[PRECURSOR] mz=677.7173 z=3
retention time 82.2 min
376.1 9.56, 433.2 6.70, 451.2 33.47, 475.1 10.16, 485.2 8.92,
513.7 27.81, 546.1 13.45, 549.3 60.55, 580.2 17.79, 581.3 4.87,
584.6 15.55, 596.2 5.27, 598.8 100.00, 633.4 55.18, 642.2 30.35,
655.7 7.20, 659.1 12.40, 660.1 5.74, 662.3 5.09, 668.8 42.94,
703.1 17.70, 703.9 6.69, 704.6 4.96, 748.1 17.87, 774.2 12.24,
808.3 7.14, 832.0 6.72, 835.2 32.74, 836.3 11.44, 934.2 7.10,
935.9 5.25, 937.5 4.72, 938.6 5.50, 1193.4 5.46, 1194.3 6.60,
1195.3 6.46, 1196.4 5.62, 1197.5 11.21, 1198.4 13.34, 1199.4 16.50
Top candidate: (+304.21)-AVLDEHGAVSAPEK(+304.21)
Match probability: 0.99
PTMs: a TMTpro tag on the N-terminus and a TMTpro tag on K14
Elemental formula: C77[13C]14H149N19[15N]4O28
Calculated monoisotopic mass: 2030.1293 Da
Bond coverage: 11 of 13
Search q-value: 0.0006
Precursor neutral mass: 2030.130 Da
Peak identities: 376.1 b_1, 433.2 y_1-H2O, 451.2 y_1, 475.1 b_2, 485.2 b_6++, 513.7 b_7++, 549.3 b_8++, 580.2 y_2, 581.3 y_2 M+1, 598.8 b_9++, 633.4 b_10-H2O++, 642.2 b_10++, 655.7 y_10-H2O++, 659.1 y_3-H2O, 668.8 b_11-H2O++, 703.1 b_4, 748.1 y_4, 835.2 y_5, 836.3 y_5 M+1, 934.2 y_6, 1199.4 y_9

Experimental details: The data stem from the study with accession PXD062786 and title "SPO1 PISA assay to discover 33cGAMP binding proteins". Species: Bacillus phage SPO1. The sample: material: phage-infected cell lysate; extract: soluble protein after heat treatment (PISA); multiplexed conditions: buffer control, 3′3′-cGAMP 200 µM, 3′3′-cGG 200 µM; heat gradient 48–58 °C. Digested with trypsin. MS instrument: Orbitrap Eclipse | fragmentation: CID. Fragment m/z values are accurate only to about 0.5.